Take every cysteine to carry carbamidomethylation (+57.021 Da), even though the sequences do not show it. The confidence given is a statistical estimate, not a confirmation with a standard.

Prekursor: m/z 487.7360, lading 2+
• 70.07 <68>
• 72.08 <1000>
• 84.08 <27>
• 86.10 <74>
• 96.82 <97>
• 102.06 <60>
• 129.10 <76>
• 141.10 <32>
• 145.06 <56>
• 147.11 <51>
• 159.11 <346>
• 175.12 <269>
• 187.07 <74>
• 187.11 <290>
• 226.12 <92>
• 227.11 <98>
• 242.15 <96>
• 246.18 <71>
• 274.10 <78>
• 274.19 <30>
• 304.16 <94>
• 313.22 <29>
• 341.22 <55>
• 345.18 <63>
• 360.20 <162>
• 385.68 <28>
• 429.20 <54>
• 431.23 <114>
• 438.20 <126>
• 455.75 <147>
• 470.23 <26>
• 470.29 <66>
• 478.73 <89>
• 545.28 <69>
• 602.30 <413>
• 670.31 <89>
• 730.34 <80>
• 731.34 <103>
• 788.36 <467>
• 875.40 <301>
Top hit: VSGEGNAGQR (99%)
Calculated monoisotopic mass: 973.4577 Da
Mass error: -0.3 ppm
Explained intensity: 75%
Cleavages seen: 8 of 9
Order taken from the database: G8-Q9
Ions assigned:
m/z 175.12: y1
m/z 360.20: y3
m/z 431.23: y4
m/z 545.28: y5
m/z 602.30: y6
m/z 731.34: y7
m/z 788.36: y8
m/z 875.40: y9
m/z 438.20: y9^2+
m/z 187.11: b2
m/z 385.68: y8-H2O^2+
m/z 429.20: y9-H2O^2+
m/z 226.12: b3-H2O
m/z 159.11: a2
m/z 478.73: prec-H2O^2+
m/z 145.06: int(SG)
m/z 187.07: int(GE)
m/z 274.10: int(SGE)
m/z 72.08: imm V
m/z 102.06: imm E

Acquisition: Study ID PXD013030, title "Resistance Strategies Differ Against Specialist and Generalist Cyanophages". Sample details: organism: Synechococcus; treatment: uninfected. Digested with trypsin. Instrument: Q Exactive, HCD.